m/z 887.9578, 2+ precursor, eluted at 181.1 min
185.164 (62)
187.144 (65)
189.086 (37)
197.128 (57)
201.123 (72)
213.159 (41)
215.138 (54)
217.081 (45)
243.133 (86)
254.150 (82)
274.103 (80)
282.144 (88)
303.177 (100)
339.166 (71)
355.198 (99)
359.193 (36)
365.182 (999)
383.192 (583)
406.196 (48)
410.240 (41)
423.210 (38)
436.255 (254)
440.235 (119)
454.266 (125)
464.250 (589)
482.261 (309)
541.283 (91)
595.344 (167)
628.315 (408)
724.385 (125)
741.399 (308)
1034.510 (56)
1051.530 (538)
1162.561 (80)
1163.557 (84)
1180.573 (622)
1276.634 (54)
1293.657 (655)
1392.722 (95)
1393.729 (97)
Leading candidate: (pyro)-EGLTVLEYFISTHGAR
ID confidence: likely, 75%
Peaks accounted for: int. VL-CO at 185.16; int. LT-CO at 187.14; int. ST at 189.09; int. LT-H2O at 197.13; int. TV at 201.12; int. VL at 213.16; int. LT at 215.14; int. LE at 243.13; a3 at 254.15; b3 at 282.14; y3 at 303.18; a4 at 355.20; b4-H2O at 365.18; b4 at 383.19; int. LEY at 406.20; y4-NH3 at 423.21; y4 at 440.24; a5 at 454.27; b5-H2O at 464.25; b5 at 482.26; y5 at 541.28; b6 at 595.34; y6 at 628.32; b7 at 724.39; y7 at 741.40; b9 at 1034.51; y9 at 1051.53; y10-H2O at 1162.56; y10-H2O M+1 at 1163.56; y10 at 1180.57; y11-NH3 at 1276.63; y11 at 1293.66; y12 at 1392.72; y12 M+1 at 1393.73

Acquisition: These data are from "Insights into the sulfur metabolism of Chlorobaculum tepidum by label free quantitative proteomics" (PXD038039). The sample is from Chlorobaculum tepidum TLS. Sample details: material: whole cell lysate; time: 20 hours post incubation. Proteins were cut into peptides with trypsin. MS/MS fragmentation: HCD.